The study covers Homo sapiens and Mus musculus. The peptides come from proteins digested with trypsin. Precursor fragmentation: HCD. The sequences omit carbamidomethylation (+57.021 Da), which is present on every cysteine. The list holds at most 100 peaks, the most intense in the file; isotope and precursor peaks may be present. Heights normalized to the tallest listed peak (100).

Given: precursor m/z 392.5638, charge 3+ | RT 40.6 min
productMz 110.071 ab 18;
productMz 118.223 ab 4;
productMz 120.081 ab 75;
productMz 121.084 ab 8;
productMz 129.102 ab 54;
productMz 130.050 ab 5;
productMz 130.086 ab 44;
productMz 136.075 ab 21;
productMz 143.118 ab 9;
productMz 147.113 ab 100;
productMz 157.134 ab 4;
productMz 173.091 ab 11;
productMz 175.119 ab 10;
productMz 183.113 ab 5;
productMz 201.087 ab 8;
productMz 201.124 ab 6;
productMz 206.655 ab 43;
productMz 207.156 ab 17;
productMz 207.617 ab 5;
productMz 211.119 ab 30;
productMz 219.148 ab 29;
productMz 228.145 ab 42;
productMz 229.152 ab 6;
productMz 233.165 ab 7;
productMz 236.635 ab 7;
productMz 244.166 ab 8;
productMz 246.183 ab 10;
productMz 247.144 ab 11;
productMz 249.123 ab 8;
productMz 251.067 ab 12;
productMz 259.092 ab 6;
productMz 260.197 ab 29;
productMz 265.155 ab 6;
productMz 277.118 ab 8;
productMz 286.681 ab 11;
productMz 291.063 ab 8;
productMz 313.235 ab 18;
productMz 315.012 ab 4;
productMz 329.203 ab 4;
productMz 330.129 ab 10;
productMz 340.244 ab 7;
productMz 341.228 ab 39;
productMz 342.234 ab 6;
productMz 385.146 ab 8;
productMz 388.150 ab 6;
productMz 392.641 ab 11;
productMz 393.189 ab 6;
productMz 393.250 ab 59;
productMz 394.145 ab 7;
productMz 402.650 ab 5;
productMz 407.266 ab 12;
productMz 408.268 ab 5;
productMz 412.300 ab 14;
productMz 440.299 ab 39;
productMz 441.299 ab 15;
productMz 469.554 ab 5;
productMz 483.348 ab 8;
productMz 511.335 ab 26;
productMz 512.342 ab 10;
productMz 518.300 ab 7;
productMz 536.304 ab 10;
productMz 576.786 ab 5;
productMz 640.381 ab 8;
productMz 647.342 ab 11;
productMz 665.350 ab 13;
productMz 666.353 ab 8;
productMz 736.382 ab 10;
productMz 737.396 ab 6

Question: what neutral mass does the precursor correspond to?
M = (m/z − 1.00728) × 3 = 1174.670 Da.

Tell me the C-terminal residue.
Lysine, symbol K.

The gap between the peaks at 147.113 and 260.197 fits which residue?
For a gap of 113.084, the match is leucine or isoleucine (L/I), with residue mass 113.084.

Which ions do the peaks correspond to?
- 120.081: Imm-F
- 121.084: Imm-F isotope
- 129.102: y1-H2O+
- 130.086: y1-NH3+
- 147.113: y1+
- 173.091: internal-AE-CO
- 201.087: internal-AE
- 211.119: b2-NH3+
- 228.145: b2+
- 249.123: internal-EF-CO
- 259.092: internal-EE
- 260.197: y2+
- 277.118: internal-EF
- 313.235: a3+
- 330.129: internal-AEE
- 341.228: b3+
- 342.234: b3+ isotope
- 407.266: y3+
- 408.268: y3+ isotope
- 412.300: a4+
- 440.299: b4+
- 441.299: b4+ isotope
- 511.335: b5+
- 512.342: b5+ isotope
- 518.300: y4-H2O+
- 536.304: y4+
- 640.381: b6+
- 647.342: y5-H2O+
- 665.350: y5+
- 666.353: y5+ isotope
- 736.382: y6+

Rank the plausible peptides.
ARIVAEEFLK
Assignment confidence: 0.99
Could also be: none

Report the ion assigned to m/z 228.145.
Peak m/z 228.145 -> b2+: the first 2 residues (AR), charge 1+.

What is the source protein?
Actin-related protein 2/3 complex subunit 4 (ARPC4, P59998, Homo sapiens), residues 157 to 166 (other genes whose proteins hold it: 1).